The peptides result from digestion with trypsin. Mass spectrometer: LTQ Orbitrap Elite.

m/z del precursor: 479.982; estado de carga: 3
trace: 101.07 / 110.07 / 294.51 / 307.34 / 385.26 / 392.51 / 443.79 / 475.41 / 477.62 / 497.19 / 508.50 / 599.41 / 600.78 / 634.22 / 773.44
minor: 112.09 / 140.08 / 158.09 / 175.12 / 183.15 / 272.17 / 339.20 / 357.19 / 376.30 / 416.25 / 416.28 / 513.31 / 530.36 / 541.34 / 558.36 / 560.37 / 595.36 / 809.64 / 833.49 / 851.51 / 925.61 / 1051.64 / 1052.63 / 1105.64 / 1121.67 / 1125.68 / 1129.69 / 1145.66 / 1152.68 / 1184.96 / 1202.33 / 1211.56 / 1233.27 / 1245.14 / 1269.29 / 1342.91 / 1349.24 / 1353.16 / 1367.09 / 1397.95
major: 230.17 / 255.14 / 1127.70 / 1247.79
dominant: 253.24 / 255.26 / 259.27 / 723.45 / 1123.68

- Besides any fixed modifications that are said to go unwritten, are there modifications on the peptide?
  Yep: a TMT 6/10/11-plex tag on the N-terminus and a TMT 6/10/11-plex tag on K1.

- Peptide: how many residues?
  Length: 8 residues.

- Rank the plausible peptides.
  * (tmt)-K(tmt)QPIQLPR [firm]

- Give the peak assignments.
  - 101.07: Q immonium
- 112.09: R-NH3 immonium
- 158.09: y1-NH3+
- 175.12: y1+
- 230.17: cleaved tag
- 255.14: y2-NH3+
- 272.17: y2+
- 385.26: y3+
- 513.31: y4+
- 723.45: y6+
- 851.51: y7+

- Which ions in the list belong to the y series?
  y1, y2, y3, y4, y6 and y7.

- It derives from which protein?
  Drebrin-like protein (MGAL_10B017490, A0A8B6H197), residues 334 to 341.

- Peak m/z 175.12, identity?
  Identity of m/z 175.12: y1+ - the last residue (R), charge 1+.

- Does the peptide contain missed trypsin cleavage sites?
  No cut occurred after K1, so the count is 1.